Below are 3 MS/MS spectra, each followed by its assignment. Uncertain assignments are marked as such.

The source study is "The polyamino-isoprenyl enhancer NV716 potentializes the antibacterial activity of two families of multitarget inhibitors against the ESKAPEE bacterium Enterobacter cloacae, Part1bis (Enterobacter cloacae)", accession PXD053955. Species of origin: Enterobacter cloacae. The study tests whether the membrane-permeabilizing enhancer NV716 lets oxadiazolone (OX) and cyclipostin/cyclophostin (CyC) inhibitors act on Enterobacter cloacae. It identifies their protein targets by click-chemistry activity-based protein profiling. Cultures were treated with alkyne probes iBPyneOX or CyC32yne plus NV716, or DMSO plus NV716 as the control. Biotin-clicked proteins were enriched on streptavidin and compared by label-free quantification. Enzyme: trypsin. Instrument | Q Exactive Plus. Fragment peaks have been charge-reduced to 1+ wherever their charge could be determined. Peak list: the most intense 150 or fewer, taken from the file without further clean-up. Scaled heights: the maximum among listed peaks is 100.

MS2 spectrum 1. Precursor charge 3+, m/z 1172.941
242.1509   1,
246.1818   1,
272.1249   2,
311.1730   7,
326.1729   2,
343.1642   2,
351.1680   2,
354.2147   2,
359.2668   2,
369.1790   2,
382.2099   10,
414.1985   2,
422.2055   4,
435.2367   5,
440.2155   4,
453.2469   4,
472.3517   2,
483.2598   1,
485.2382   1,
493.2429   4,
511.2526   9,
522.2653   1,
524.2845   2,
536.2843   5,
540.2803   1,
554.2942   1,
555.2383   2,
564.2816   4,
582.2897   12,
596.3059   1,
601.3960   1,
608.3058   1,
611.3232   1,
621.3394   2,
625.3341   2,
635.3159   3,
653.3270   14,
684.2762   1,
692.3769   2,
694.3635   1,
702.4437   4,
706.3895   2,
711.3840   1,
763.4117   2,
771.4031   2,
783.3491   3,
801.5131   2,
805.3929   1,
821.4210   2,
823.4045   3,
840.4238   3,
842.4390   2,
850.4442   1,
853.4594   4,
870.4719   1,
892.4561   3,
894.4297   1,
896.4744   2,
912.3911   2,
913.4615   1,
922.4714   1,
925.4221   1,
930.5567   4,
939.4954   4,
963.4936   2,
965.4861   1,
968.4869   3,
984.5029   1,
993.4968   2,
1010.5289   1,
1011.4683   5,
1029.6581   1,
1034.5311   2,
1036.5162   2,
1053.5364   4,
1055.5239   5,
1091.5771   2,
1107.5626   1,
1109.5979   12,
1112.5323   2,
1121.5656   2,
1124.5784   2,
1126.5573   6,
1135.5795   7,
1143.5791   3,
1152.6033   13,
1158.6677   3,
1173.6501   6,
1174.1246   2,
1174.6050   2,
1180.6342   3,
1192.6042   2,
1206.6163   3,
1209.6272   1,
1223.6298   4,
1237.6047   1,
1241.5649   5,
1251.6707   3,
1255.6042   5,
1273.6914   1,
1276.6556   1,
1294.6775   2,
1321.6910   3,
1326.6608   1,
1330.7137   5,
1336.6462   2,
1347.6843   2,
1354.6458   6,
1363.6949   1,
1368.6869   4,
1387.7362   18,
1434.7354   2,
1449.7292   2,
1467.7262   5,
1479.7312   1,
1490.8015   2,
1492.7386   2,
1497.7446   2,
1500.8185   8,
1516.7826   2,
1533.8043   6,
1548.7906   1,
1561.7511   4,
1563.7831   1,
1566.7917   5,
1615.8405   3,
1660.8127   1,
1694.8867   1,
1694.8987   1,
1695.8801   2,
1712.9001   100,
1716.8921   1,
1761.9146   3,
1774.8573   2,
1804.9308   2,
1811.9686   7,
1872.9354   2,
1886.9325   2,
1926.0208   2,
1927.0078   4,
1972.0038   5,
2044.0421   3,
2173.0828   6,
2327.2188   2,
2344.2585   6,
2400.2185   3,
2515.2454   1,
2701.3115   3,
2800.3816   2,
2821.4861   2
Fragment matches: no ion series assigned
Candidate peptides: none found

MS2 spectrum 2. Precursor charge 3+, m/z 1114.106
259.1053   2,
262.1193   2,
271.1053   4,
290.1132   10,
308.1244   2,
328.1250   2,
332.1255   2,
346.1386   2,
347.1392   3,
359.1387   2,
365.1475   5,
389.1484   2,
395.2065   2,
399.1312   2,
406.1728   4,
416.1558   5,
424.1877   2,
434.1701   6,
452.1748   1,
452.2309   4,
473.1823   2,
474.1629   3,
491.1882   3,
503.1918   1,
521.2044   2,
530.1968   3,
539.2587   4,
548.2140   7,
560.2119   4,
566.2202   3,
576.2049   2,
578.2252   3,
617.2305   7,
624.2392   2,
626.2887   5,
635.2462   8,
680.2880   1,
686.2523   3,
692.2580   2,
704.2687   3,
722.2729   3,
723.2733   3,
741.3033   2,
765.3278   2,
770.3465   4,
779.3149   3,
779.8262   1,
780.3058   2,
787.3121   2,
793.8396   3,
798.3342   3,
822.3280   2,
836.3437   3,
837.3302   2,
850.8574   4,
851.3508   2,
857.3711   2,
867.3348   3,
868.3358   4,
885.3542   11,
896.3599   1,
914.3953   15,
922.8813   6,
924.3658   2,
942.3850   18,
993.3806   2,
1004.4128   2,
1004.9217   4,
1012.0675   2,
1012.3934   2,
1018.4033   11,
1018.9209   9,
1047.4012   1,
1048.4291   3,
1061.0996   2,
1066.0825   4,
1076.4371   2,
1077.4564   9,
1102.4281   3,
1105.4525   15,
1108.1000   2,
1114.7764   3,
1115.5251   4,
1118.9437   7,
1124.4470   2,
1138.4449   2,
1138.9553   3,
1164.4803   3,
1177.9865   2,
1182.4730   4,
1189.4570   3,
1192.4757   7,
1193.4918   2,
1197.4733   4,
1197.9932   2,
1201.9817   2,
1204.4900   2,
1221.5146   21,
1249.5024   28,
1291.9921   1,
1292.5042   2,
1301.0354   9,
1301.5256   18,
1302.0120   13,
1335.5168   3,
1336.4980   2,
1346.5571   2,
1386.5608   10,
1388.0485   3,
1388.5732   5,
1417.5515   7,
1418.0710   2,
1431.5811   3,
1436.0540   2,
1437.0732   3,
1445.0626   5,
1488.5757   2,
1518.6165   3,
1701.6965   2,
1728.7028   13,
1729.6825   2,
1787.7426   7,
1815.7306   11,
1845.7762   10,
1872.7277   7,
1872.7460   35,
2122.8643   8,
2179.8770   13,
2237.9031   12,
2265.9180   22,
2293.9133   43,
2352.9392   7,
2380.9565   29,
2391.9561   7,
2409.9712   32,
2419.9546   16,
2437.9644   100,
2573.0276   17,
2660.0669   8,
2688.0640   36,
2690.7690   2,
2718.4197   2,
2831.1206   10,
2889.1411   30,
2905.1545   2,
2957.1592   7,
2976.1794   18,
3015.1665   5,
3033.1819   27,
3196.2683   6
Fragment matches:
y29+: 2437.9644
y27+: 2293.9133
y31+: 2688.0640
y22+: 1872.7460
b35+: 2889.1411
y28+: 2380.9565
y13+: 1249.5024
y36+: 3033.1819
y35+: 2976.1794
y29-H2O+: 2419.9546
y10+: 914.3953
y25+: 2179.8770
y20+: 1728.7028
y23++: 1018.4033
b10-H2O+: 885.3542
y21+: 1815.7306
y14+: 1386.5608
b3-H2O+: 290.1132
y30++: 1301.0354
y11+: 1077.4564
b8-H2O+: 635.2462
y24+: 2122.8643
y12+: 1192.4757
y26++: 1118.9437
b7-H2O+: 548.2140
b5-H2O+: 434.1701
y37+: 3196.2683
b35++: 1445.0626
y36-H2O+: 3015.1665
y6+: 626.2887
b4+: 365.1475
y28-NH3++: 1182.4730
y5+: 539.2587
y8+: 770.3465
y4+: 452.2309
b7+: 566.2202
y19++: 836.3437
b6-H2O+: 491.1882
y17++: 779.3149
b9-H2O+: 722.2729
y32++: 1388.0485
b4-H2O+: 347.1392
y27-H2O++ isotope: 1138.9553
y31-H2O++: 1335.5168
internal GSGG: 259.1053
y9+: 857.3711
y3+: 395.2065
internal HGS[+27.9949]Y: 473.1823
y35++: 1488.5757
b3+: 308.1244
b35-H2O++: 1436.0540
precursor-H2O+++: 1108.1000
y27-H2O++: 1138.4449
y30-H2O++ isotope: 1292.5042
y30-H2O++: 1291.9921
b12+: 1047.4012
b5+: 452.1748
Candidate peptides: {"GSYGSGGSSYGSGGGSYGSGGGGGGHGS[+27.9949]YGSGSSSGGYR": "60%", "GSYGSGGSSYGSGGGSYGSGGGGGGHGSYGS[+27.9949]GSSSGGYR": "10%", "GSYGSGGSSYGSGGGSYGSGGGGGGHGSYGSGS[+27.9949]SSGGYR": "5%"}

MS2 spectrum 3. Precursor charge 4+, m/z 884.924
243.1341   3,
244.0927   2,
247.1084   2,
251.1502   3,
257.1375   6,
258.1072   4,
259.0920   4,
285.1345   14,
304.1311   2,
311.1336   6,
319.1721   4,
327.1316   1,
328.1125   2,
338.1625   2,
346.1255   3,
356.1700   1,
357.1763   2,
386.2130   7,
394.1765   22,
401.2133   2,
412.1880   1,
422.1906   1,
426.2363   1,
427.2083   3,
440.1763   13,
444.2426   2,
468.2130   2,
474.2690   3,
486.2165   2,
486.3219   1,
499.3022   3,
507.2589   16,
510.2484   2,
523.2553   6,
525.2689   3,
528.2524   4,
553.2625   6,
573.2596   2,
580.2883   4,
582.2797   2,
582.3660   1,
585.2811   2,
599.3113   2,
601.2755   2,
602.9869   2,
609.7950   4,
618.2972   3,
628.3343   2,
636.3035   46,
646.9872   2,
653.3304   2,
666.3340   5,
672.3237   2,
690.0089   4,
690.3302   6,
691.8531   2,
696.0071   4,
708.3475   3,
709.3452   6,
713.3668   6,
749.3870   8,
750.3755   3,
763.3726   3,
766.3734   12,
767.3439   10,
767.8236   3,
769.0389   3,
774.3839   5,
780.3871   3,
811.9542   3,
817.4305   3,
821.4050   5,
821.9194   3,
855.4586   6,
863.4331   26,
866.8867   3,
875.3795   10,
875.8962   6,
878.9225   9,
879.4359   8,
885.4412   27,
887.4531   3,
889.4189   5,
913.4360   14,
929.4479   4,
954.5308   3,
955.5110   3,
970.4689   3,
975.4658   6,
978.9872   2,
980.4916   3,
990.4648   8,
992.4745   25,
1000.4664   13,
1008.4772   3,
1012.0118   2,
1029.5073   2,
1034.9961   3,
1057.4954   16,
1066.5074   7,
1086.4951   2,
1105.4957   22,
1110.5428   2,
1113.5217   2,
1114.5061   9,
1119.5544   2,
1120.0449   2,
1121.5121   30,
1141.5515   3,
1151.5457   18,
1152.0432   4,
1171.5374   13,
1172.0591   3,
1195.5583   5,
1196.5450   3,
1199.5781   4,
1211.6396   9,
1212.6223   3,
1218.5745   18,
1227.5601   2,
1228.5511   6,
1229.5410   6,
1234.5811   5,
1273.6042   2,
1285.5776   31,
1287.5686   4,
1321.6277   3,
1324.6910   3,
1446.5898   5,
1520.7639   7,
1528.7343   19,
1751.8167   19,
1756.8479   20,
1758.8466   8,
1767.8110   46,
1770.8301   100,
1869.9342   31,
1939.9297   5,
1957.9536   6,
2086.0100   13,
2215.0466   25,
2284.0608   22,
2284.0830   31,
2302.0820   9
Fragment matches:
y5+: 636.3035
b17+: 1869.9342
y9+: 1121.5121
y7+: 863.4331
y8+: 992.4745
b20+: 2215.0466
y3+: 394.1765
b21-H2O+: 2284.0608
b16+: 1756.8479
b14+: 1528.7343
b21++: 1151.5457
y4+: 507.2589
b2+: 285.1345
b19+: 2086.0100
b21+: 2302.0820
b16++: 878.9225
y6+: 749.3870
a2+: 257.1375
b7+: 713.3668
b15++: 821.4050
b18-NH3+: 1939.9297
b19+++: 696.0071
b21++ isotope: 1152.0432
b5+: 528.2524
b22-NH3++: 1199.5781
y11+: 1321.6277
internal SEE: 346.1255
b18-NH3++: 970.4689
b19-NH3++: 1034.9961
y5-H2O+: 618.2972
b4+: 427.2083
b14+++: 510.2484
b18++: 978.9872
internal LEEN: 486.2165
b6+: 585.2811
internal ENI: 357.1763
internal SEE-H2O: 328.1125
b3-H2O+: 338.1625
b3+: 356.1700
Candidate peptides: {"HFAATGKPLFSSHM[+15.9949]IDLSEESLEENIEIC[+57.0215]SK via the M+1 peak": "98%"}
Modified residues: oxidation on M14 and carbamidomethylation on C29
Elemental formula: C153H239N39O53S2